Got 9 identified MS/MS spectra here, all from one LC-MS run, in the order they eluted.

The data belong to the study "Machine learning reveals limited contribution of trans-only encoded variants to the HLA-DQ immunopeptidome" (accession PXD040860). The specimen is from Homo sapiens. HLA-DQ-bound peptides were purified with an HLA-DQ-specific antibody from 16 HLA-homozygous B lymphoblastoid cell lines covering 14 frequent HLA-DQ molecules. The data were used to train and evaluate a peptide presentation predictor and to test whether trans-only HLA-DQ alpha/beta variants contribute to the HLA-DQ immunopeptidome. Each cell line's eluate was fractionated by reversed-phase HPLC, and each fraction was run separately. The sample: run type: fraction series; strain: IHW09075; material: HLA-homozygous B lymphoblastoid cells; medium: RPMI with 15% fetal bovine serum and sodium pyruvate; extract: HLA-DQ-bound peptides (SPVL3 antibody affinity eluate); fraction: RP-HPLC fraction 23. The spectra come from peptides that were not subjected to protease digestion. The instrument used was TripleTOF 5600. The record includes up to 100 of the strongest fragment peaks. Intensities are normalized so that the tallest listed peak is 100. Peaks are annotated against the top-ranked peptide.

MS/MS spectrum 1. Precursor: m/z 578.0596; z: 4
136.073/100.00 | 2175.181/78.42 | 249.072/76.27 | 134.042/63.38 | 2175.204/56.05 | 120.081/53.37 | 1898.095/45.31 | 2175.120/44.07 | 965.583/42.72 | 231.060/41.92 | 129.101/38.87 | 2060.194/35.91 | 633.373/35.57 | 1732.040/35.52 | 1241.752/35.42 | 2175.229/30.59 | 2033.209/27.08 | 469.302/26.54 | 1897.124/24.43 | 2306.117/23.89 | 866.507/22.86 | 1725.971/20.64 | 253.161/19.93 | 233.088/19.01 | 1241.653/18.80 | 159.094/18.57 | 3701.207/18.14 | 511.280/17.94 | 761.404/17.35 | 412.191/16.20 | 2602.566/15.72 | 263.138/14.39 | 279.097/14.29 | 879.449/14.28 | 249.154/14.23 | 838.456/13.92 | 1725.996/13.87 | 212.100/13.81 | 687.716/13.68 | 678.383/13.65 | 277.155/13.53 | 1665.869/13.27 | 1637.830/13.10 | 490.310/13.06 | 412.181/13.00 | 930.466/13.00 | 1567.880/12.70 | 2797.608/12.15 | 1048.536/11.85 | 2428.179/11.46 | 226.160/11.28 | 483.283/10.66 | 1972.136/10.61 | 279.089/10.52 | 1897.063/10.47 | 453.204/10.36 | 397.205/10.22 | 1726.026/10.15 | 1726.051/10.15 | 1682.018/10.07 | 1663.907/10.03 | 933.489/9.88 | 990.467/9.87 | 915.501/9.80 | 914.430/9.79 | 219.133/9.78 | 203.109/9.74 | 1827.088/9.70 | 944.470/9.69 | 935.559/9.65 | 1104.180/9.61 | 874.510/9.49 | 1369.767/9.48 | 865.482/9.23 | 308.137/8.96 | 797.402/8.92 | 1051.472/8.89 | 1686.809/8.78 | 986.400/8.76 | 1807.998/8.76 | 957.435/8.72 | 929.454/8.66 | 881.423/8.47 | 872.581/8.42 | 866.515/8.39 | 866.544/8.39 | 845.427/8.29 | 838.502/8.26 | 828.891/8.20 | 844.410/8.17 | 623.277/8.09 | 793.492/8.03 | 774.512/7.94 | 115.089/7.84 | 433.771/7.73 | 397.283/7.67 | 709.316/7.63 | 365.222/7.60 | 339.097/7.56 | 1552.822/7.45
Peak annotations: y1 +D 134.04 | y2 +D 249.07 | b4 412.18 | b8 866.51 | b8^2 433.77 | b9 +V 965.58 | b9^2 483.28 | b11 +YL 1241.75 | b12 +Q 1369.77 | b15 +KLD 1726.00 | b16 +T 1827.09 | b17 +A 1898.10 | b17^3 633.37 | b18^3 +Y 687.72 | y2-18 231.06 | y9-17 1051.47 | Y immonium 136.07
Proposed peptide: GPQEKKVVVYLQKLDTAYDD
Est. probability: 99%
Chemical formula: C104H165N25O34 | Share of listed intensity explained: 30% | Residues the ladder does not order: G1-E4, K5-V8, Y10-L11, K13-D15

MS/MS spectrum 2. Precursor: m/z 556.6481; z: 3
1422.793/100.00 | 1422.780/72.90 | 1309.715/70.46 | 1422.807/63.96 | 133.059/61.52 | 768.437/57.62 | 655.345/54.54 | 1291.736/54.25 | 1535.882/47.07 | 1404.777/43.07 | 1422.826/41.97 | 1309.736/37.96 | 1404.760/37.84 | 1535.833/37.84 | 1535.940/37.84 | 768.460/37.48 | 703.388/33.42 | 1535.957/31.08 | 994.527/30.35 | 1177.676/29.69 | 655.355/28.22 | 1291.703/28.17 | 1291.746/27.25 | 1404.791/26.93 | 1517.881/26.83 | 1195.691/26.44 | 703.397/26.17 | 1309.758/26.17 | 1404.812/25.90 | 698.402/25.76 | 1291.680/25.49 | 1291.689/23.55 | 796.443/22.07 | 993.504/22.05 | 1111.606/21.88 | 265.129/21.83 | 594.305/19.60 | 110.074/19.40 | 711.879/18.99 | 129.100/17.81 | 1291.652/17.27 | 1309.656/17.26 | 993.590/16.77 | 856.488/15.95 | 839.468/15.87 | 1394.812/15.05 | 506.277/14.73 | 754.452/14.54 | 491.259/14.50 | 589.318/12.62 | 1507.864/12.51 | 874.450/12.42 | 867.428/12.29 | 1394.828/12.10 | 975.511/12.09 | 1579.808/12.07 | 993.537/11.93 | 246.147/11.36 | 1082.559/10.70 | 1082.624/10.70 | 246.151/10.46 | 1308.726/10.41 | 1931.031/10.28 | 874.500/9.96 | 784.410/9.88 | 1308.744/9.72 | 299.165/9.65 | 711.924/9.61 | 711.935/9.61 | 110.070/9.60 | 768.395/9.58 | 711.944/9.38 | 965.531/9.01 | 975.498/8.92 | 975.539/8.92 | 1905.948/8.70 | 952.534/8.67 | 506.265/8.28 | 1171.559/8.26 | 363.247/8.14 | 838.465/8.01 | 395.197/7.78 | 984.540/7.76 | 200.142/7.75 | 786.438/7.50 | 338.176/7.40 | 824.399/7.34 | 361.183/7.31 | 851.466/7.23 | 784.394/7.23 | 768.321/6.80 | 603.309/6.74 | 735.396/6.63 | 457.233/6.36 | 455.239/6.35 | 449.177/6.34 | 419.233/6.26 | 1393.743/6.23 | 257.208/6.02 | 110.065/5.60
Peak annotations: y1 +N 133.06 | y2 +L 246.15 | y9 952.53 | b8 874.50 | b9^2 +H 506.28 | b11 +IA 1195.69 | b12 +N 1309.72 | b12^2 655.36 | b13 +I 1422.78 | b13^2 711.88 | b14 +L 1535.88 | b14^2 768.44 | b6-18 698.40 | b8-18 856.49 | b9-18 993.54 | b9-17 994.53 | b11-18 1177.68 | b11-18^2 589.32 | b12-18 1291.69 | b13-18 1404.78 | b13-17^2 703.39 | b14-18 1517.88 | a2 200.14 | a13 1394.81 | H immonium 110.07
Proposed peptide: QVKNFVASHIANILN
Est. probability: 99%
Chemical formula: C75H122N22O21 | Share of listed intensity explained: 35% | Residues the ladder does not order: Q1-V6, A7-S8, I10-A11

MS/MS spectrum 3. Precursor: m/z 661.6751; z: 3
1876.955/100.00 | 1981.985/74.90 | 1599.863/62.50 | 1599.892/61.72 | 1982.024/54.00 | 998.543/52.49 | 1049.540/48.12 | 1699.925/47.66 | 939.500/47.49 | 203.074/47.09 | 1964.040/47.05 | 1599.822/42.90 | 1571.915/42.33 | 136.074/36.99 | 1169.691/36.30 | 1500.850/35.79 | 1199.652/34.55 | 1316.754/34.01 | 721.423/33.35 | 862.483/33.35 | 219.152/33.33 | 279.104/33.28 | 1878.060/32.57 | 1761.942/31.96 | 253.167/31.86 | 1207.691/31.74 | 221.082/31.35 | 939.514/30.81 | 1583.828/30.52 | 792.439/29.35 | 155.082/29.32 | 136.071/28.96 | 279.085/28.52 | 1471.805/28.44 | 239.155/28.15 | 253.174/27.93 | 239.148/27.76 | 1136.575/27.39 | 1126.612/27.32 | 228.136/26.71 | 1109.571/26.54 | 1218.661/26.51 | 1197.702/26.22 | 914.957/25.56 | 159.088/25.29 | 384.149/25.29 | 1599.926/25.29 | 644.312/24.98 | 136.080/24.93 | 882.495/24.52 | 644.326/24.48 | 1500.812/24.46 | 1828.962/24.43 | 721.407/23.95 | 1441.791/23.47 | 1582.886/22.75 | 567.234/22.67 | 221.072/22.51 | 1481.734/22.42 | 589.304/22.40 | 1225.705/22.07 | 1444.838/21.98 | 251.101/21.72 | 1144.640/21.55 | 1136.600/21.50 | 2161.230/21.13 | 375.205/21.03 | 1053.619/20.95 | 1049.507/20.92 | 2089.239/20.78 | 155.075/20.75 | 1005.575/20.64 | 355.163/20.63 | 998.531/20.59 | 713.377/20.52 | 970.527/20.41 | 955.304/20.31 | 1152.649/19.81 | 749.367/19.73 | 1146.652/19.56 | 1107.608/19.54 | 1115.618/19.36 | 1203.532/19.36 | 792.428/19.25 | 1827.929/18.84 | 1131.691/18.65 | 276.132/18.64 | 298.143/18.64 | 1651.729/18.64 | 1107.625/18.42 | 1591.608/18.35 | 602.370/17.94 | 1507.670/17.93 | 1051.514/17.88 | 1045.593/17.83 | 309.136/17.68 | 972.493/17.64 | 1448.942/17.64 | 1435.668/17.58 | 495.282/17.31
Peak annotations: y2 +DS 221.07 | y3 +Y 384.15 | y14 1699.93 | y15 +E 1828.96 | y15^2 914.96 | b2 +GP 155.08 | b4 +EA 355.16 | b9 998.53 | b10 +K 1126.61 | b11 +V 1225.71 | b13 +QF 1500.81 | b14 +V 1599.86 | b16^2 +YD 939.50 | y2-18 203.07 | b10-17 1109.57 | b11-18 1207.69 | b14-17 1582.89 | a9 970.53 | a11 1197.70 | Y immonium 136.07
Proposed peptide: GPEATWRLSKVQFVYDS
Est. probability: 99%
Chemical formula: C91H135N23O27 | Share of listed intensity explained: 22% | Residues the ladder does not order: G1-P2, T5-S9, Q12-F13

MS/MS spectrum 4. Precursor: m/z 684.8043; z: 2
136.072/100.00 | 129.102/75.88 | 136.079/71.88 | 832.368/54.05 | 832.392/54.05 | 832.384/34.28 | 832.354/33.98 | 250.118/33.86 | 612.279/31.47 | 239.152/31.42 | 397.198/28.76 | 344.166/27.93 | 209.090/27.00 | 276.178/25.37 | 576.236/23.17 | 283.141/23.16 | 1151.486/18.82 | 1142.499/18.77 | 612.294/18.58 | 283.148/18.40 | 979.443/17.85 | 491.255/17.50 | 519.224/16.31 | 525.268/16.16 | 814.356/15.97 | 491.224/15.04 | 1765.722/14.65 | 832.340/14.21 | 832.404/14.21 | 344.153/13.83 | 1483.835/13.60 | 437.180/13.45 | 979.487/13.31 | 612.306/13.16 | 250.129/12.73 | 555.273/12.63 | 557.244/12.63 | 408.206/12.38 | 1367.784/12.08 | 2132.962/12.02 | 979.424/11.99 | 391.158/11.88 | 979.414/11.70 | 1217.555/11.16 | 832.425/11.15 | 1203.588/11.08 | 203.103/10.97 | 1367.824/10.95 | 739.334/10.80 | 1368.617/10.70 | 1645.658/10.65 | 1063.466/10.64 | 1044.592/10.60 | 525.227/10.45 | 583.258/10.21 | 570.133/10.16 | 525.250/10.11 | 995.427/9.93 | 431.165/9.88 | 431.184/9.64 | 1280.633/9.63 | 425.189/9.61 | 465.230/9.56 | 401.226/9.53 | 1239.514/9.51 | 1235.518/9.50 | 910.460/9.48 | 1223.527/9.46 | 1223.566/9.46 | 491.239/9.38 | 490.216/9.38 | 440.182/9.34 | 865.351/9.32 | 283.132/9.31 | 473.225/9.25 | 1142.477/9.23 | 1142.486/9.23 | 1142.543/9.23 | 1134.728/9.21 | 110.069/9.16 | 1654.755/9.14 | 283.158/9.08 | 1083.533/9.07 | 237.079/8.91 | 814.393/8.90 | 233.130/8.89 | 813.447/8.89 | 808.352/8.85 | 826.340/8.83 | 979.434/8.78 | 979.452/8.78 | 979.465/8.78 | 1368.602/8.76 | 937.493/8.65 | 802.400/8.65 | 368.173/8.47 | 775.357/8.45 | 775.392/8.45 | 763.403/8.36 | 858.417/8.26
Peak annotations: y2 +KC 250.12 | y3 +F 397.20 | y5 +GA 525.25 | y6 +S 612.28 | y7 +Y 775.36 | y8 +G 832.37 | y9 +F 979.43 | y9^2 490.22 | y10 +Y 1142.50 | y11 +P 1239.51 | y8-18 814.36 | b2-18 209.09 | b4-18 519.22 | b5-18 576.24 | b6-18 739.33 | b7-18 826.34 | prec 1368.60
Proposed peptide: EPYFGYSGAFKC
Est. probability: 99%
Chemical formula: C65H85N13O18S | Share of listed intensity explained: 20% | Residues the ladder does not order: G8-A9, K11-C12

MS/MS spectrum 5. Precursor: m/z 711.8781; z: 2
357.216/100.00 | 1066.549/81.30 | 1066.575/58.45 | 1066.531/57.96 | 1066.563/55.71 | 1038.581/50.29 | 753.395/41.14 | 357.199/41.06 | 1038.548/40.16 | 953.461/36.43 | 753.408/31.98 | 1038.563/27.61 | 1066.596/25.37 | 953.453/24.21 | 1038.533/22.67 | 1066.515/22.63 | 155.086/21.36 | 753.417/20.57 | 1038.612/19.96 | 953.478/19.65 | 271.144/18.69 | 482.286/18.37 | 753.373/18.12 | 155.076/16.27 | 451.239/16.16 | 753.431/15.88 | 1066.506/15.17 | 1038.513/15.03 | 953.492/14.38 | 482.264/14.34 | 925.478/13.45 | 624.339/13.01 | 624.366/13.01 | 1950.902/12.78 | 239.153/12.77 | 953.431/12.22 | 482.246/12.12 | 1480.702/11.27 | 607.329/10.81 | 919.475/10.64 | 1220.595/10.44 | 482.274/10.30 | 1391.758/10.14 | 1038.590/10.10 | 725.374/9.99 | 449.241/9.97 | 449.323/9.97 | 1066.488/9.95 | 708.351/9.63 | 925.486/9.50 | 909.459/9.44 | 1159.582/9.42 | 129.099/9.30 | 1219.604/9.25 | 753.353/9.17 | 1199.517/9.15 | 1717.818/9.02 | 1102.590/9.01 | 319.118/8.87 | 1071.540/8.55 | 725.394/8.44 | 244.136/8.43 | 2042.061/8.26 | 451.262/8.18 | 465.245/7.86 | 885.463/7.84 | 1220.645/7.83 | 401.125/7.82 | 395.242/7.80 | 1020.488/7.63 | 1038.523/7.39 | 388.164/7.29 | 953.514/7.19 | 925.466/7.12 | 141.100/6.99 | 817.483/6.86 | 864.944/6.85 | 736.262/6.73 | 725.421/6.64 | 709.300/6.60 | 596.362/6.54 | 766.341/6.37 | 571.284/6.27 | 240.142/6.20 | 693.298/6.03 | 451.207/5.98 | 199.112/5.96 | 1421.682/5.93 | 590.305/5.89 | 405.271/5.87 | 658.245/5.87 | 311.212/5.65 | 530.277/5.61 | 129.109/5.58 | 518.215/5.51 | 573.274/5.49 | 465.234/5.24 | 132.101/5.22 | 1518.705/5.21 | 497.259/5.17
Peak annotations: y1 +L 132.10 | y4 +PGA 357.22 | b4 482.27 | b6 +AA 624.34 | b7 +E 753.40 | b9 +PC 953.45 | b10 +L 1066.53 | b12 +PG 1220.60 | y11-18 1038.51 | b4-17 465.25 | b6-17 607.33 | b11-18^2 573.27 | a1 129.11 | a7 725.39 | a9 925.47 | a10 1038.53
Proposed peptide: RLPDAAEPCLPGAL
Est. probability: 99%
Chemical formula: C62H103N17O19S | Share of listed intensity explained: 22% | Residues the ladder does not order: R1-D4, P8-C9, P11-G12

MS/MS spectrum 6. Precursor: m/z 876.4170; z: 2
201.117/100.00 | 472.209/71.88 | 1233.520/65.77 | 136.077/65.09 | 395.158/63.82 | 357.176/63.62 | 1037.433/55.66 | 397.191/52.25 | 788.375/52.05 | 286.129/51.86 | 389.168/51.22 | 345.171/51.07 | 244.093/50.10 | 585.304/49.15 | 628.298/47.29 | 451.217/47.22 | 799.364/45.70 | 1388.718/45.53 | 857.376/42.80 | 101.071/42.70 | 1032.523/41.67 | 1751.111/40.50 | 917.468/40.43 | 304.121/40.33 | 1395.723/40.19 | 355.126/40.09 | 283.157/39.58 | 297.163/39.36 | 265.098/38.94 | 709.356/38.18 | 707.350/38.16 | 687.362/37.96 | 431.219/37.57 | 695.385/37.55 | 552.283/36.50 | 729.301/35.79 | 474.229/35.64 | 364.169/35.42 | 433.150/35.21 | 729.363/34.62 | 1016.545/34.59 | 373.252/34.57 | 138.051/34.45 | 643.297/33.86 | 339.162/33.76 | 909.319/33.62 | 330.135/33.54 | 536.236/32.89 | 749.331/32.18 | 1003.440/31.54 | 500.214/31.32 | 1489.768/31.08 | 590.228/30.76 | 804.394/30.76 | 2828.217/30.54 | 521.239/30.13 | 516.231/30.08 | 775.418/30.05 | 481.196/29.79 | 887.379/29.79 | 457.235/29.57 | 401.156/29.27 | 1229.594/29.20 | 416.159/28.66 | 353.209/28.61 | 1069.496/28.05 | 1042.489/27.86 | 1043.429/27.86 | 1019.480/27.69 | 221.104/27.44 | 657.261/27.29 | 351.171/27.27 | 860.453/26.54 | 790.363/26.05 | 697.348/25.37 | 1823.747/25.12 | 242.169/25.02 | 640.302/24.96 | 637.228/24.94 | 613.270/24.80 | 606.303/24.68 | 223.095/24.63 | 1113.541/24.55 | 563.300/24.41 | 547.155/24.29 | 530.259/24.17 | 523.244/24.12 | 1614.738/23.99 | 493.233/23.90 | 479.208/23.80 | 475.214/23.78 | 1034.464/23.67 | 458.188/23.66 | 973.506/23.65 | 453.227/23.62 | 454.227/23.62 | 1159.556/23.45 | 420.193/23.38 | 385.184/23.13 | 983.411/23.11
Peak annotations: b3 +DIQ 357.18 | b4 +D 472.21 | b5 +L 585.30 | b7 +KF 860.45 | b8 +G 917.47 | b9 +V 1016.55 | b12 +EQD 1388.72 | y5-17 590.23 | b3-18 339.16 | b6-18 695.39 | b11-18^2 628.30 | a2 201.12 | Q immonium 101.07
Proposed peptide: DIQDLKFGVEQDVDM
Est. probability: 99%
Chemical formula: C75H118N18O28S | Share of listed intensity explained: 18% | Residues the ladder does not order: D1-Q3, K6-F7, E10-D12, V13-M15

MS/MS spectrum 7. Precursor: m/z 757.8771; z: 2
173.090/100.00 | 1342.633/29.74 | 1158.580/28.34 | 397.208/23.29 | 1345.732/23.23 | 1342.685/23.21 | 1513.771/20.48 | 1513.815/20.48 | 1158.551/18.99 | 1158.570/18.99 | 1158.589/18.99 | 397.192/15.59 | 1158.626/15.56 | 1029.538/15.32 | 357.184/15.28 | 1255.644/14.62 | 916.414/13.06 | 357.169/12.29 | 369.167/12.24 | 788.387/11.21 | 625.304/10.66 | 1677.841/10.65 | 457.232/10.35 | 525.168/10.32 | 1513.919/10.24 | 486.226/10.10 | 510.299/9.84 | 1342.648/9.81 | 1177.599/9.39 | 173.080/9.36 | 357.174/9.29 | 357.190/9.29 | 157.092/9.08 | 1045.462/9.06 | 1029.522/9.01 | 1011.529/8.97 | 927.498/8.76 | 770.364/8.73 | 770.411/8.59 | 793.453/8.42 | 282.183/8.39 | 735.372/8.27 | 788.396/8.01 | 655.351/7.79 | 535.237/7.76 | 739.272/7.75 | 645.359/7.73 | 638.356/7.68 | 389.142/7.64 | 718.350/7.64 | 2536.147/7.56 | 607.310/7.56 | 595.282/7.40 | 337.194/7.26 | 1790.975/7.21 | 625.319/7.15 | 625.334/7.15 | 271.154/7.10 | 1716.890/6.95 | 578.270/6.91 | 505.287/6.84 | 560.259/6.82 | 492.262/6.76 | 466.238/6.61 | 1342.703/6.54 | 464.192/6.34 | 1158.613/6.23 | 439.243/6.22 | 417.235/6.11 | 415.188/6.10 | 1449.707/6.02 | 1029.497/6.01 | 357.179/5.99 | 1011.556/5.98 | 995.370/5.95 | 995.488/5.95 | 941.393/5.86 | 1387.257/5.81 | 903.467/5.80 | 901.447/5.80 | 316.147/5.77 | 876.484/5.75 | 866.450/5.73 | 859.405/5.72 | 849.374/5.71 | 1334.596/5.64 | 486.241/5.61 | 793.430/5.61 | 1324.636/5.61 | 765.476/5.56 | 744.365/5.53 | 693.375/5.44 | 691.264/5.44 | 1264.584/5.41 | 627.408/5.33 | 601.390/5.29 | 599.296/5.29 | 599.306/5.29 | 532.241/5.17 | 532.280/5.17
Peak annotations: y2 +PG 173.09 | y4 +PS 357.18 | y5 +E 486.23 | y6 +L 599.31 | b5 560.26 | b7 +LD 788.39 | b8 +A 859.41 | b9 +G 916.41 | b10 +L 1029.52 | b11 +E 1158.57 | b12 +P 1255.64 | b13 +S 1342.65 | b6-18 655.35 | b7-18 770.36 | b10-18 1011.53 | b13-18 1324.64 | a5 532.28 | internal PAL 282.18 | internal PALD 397.21 | internal DLDA 415.19 | internal LDLD 457.23 | internal PALDL 510.30 | internal PALDLD 625.32
Proposed peptide: YPALDLDAGLEPSPG
Est. probability: 99%
Chemical formula: C68H103N15O24 | Share of listed intensity explained: 30% | Residues the ladder does not order: Y1-D5, L6-D7, P14-G15

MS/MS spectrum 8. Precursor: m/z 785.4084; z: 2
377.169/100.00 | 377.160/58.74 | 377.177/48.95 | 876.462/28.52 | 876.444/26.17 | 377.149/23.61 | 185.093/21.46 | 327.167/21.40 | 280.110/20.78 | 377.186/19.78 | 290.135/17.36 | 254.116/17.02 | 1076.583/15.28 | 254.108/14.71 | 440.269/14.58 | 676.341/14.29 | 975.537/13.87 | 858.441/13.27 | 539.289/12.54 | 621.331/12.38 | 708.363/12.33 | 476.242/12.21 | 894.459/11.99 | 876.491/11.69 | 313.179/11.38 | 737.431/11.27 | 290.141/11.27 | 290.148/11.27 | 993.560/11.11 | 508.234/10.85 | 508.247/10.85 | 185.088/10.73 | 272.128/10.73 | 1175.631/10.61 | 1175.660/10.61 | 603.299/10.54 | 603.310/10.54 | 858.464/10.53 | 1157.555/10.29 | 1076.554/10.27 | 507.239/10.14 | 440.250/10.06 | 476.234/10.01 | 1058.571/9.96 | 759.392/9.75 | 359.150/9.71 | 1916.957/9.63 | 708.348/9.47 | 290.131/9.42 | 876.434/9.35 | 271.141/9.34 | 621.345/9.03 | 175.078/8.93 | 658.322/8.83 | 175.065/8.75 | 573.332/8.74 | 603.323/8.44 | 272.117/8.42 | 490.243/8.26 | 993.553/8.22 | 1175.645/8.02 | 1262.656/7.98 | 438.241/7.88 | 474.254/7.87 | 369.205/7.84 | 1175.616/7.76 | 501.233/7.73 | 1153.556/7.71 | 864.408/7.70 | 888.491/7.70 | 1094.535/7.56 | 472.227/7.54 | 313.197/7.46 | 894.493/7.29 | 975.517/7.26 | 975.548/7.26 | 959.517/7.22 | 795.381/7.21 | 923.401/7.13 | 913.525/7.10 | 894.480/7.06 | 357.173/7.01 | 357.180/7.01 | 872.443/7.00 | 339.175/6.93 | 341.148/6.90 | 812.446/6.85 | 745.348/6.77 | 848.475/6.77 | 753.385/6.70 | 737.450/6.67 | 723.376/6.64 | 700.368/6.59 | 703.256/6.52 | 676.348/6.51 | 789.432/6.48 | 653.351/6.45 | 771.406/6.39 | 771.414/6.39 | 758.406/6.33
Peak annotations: y3 +SSS 280.11 | y4 +P 377.17 | y5 +V 476.23 | y7 +VT 676.35 | b5 508.23 | b6 +L 621.33 | b7 +S 708.36 | b8 +S 795.38 | b9 +V 894.46 | b10 +V 993.55 | b11 +T 1094.54 | y2-18 175.07 | y4-18 359.15 | y7-18 658.32 | b5-18 490.24 | b6-18 603.31 | b9-18 876.44 | b10-18 975.52 | b11-18 1076.55 | b12-18 1175.63 | internal PSS-18 254.12 | internal PSS 272.13
Proposed peptide: SGLYSLSSVVTVPSSS
Est. probability: 99%
Chemical formula: C68H112N16O26 | Share of listed intensity explained: 28% | Residues the ladder does not order: S1-S5

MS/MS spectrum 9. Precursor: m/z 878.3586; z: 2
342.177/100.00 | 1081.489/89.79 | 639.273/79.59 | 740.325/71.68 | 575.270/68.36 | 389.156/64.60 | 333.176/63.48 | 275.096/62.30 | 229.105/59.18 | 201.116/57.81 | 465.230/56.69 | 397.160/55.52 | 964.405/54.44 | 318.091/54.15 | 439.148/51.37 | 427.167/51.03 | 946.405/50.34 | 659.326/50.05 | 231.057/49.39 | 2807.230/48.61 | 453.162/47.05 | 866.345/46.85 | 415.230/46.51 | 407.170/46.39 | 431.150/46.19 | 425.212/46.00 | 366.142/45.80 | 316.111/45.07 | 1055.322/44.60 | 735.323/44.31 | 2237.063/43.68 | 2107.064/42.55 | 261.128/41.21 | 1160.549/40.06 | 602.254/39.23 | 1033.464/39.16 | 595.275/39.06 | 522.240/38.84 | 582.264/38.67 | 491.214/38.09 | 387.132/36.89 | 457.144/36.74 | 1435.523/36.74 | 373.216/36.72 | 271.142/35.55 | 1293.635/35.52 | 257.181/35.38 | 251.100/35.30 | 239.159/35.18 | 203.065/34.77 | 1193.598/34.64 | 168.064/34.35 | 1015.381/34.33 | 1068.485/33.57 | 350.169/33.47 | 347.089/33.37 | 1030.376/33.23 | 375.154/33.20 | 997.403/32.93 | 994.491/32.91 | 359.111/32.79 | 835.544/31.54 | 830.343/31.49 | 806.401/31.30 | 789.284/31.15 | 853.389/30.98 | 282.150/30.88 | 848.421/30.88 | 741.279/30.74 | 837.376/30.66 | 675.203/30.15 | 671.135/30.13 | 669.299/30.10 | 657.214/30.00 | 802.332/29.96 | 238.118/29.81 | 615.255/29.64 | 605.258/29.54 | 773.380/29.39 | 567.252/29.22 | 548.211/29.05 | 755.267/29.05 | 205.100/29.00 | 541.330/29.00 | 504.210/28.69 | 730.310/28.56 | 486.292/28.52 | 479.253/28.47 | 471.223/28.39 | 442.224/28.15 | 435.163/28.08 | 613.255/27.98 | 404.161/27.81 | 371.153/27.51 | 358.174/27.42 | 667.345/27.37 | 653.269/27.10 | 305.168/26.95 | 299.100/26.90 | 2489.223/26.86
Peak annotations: y4 435.16 | y6 +GF 639.27 | y7 +T 740.33 | y8 +I 853.39 | y10 +PM 1081.49 | b6 675.20 | b6-18 657.21
Proposed peptide: EDDEDAPMITGFSDDV
Est. probability: 90%
Chemical formula: C72H106N16O33S | Share of listed intensity explained: 9% | Residues the ladder does not order: E1-A6, P7-M8, G11-F12, S13-V16